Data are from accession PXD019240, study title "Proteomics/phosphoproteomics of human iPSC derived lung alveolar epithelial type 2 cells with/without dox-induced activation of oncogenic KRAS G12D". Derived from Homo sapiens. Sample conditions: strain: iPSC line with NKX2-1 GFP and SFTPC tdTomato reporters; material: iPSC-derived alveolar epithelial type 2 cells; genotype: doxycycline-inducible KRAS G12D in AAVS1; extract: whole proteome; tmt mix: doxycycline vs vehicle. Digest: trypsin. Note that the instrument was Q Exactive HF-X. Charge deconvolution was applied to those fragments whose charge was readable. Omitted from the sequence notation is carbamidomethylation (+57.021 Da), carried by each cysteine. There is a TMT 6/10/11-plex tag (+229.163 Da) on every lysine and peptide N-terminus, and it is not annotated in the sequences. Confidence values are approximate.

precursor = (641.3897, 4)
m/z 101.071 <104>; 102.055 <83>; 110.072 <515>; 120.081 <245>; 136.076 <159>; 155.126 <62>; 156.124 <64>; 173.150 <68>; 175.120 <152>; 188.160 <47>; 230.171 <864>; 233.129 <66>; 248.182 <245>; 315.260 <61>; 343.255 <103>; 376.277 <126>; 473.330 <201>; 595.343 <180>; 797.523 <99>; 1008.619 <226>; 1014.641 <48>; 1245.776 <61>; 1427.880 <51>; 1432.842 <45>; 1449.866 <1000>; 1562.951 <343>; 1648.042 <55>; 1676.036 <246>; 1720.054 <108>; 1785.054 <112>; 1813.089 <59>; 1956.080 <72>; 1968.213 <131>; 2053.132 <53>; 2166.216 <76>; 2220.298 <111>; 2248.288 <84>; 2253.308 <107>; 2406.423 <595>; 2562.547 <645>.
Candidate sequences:
1) LHDAFFKWQTKPK (90%)
Modified residues: only the fixed ones; Formula: C112[13C]16H196N24[15N]4O26; Calculated monoisotopic mass: 2561.5294 Da; Explained intensity: 44%; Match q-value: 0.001; Protein match: Splicing factor 3B subunit 2 (SF3B2, Q13435); Position in protein: 571-583; Organism: Homo sapiens; Order not fixed by the main ion series: H2-D3, A4-K7, W8-K11
Ion assignments:
| m/z | ion |
|---|---|
| 376.277 | y1 |
| 473.330 | y2 |
| 1245.776 | y6 |
| 1968.213 | y10 |
| 2220.298 | y12 |
| 343.255 | b1 |
| 595.343 | b3 |
| 315.260 | a1 |
| 2562.547 | prec |
| 101.071 | Q immonium |
| 110.072 | H immonium |
| 120.081 | F immonium |
| 230.171 | intact tag |